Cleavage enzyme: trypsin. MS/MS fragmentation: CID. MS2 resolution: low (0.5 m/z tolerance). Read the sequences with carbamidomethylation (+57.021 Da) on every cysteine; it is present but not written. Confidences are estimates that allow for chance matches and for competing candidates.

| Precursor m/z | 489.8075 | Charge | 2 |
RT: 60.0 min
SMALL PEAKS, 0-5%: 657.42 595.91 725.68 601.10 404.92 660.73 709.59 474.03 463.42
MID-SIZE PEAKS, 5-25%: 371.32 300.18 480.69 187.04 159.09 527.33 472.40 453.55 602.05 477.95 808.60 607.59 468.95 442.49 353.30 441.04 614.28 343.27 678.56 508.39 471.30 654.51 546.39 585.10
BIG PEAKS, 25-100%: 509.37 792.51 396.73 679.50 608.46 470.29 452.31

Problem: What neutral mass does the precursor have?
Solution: Take the m/z, subtract 1.00728, multiply what remains by 2, and you get 977.600 Da.

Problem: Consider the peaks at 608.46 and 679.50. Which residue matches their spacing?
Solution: Subtraction gives 71.04, which matches the residue mass of alanine (A) (71.04).

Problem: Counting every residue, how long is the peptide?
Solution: 10 residues long.

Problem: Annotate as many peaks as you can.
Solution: 159.09 (a2), 187.04 (b2), 300.18 (b3), 343.27 (a4), 353.30 (b4-H2O), 371.32 (b4), 396.73 (y8++), 452.31 (y4), 470.29 (b5), 471.30 (b5 isotope), 480.69 (parent-H2O++), 509.37 (y5), 527.33 (b6), 608.46 (y6), 679.50 (y7), 792.51 (y8)

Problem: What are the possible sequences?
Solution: SVIAVGPSLK(+8.01)
Estimated confidence: 0.99

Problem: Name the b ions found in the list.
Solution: b2, b3, b4, b5 and b6.

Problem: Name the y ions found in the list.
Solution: y4, y5, y6, y7 and y8.

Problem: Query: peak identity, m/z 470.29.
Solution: The peak at m/z 470.29 is b5: the first 5 residues (SVIAV), charge 1+.